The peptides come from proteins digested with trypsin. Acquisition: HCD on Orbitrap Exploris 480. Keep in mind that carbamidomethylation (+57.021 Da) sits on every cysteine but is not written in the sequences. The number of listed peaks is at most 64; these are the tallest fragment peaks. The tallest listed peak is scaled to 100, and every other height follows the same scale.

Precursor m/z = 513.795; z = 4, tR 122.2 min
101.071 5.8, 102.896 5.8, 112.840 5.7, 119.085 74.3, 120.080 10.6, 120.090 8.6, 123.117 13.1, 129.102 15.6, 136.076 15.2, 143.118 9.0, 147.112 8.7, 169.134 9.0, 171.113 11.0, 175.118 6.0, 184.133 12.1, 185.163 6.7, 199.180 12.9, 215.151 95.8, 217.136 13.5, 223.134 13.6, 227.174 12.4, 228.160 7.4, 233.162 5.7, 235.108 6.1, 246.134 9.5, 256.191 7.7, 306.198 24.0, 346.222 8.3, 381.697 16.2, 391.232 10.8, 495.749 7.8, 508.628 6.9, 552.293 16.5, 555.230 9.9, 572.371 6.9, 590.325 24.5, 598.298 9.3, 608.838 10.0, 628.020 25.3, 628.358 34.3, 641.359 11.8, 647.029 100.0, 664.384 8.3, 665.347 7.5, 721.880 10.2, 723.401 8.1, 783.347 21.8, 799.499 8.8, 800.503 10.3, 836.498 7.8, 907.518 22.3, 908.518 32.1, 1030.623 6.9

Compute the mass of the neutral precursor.
The calculation (m/z − 1.00728) × 4 returns 2051.151 Da.

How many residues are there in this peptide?
It contains 18 residues.

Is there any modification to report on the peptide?
No modification to report.

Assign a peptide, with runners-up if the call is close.
LGIGRIPEILLDTTDRNR (confidence 0.99)

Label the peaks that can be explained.
143.118 is a2, 171.113 is b2, 175.118 is y1, 223.134 is y3^2, 381.697 is y6^2, 495.749 is y8^2, 552.293 is y9^2, 590.325 is y15^3, 608.838 is y10^2, 628.020 is y16^3, 628.358 is y16^3 M+1, 647.029 is y17^3, 721.880 is y12^2, 836.498 is b8

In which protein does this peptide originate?
Glutamine synthetase (BT_4339, Q89ZN8, Bacteroides thetaiotaomicron), residues 443 to 460 (other genes whose proteins hold it: 10).

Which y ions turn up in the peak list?
y1, y3, y6, y8, y9, y10, y12, y15, y16 and y17.

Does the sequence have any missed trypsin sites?
2 in total, after R5 and R16.

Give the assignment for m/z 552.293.
m/z 552.293 is labelled y9^2, which refers to the last 9 residues (LLDTTDRNR), charge 2+.